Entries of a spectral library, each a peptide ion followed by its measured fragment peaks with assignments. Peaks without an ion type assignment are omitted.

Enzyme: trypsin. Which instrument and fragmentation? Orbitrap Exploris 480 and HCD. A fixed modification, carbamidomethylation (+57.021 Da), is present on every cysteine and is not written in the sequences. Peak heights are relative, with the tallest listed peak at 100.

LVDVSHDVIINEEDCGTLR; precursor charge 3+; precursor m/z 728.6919
110.070,68%[imm. H] 175.118,68%[y1] 185.163,92%[a2]
213.159,42%[b2] 288.202,47%[y2] 606.299,66%[y5]
721.325,69%[y6] 766.365,77%[b7] 850.366,67%[y7]
865.435,93%[b8] 978.522,100%[b9] 1093.443,81%[y9]
1206.528,33%[y10]
Chance of being right: 0.99

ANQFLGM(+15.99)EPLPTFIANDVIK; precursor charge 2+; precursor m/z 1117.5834
120.080,52%[imm. F] 129.101,53%[y1-H2O] 130.085,16%[y1-NH3]
147.111,35%[y1] 186.086,24%[b2] 260.193,15%[y2]
314.142,68%[b3] 390.177,13%[internal NQF] 444.189,15%[b4-NH3]
461.211,41%[b4] 588.332,13%[y5] 659.370,39%[y6]
907.400,16%[b8] 919.511,13%[y8] 1327.748,100%[y12]
1456.776,24%[y13] 1596.852,38%[y15-CH4SO] 1660.848,22%[y15]
Chance of being right: 0.99

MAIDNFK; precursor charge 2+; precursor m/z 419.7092
120.080,96%[imm. F] 129.102,100%[y1-H2O] 130.086,33%[y1-NH3]
147.112,79%[y1] 175.089,86%[a2] 203.084,27%[b2]
294.180,35%[y2] 343.160,21%[internal IDN] 391.194,12%[y3-NH3]
408.223,28%[y3] 506.223,13%[y4-NH3] 523.248,37%[y4]
636.333,51%[y5] 707.368,69%[y6]
Chance of being right: 0.99

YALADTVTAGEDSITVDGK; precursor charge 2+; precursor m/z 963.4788
129.101,34%[y1-H2O] 136.075,100%[imm. Y] 204.133,24%[y2]
207.111,29%[a2] 235.106,87%[b2] 300.154,32%[internal LAD]
302.171,15%[internal TVT] 319.160,34%[y3] 418.230,18%[y4]
419.228,17%[b4] 519.276,47%[y5] 719.392,16%[y7]
1020.477,50%[y10] 1091.516,33%[y11] 1192.559,82%[y12]
1291.629,24%[y13] 1392.669,16%[y14] 1507.698,18%[y15]
1508.701,19%[b15]
Chance of being right: 0.90

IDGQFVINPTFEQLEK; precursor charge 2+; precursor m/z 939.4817
120.080,63%[imm. F] 129.101,49%[y1-H2O] 147.111,22%[y1]
201.122,22%[a2] 229.116,34%[b2] 301.112,39%[internal DGQ]
333.153,18%[internal GQF] 414.197,19%[b4] 448.176,34%[internal DGQF]
517.291,15%[y4] 561.260,14%[b5] 646.336,16%[y5]
660.326,15%[b6] 716.354,17%[internal PTFEQL] 793.397,18%[y6]
991.501,100%[y8] 1105.542,73%[y9] 1218.632,66%[y10]
1317.686,39%[y11] 1464.752,23%[y12]
Chance of being right: 0.99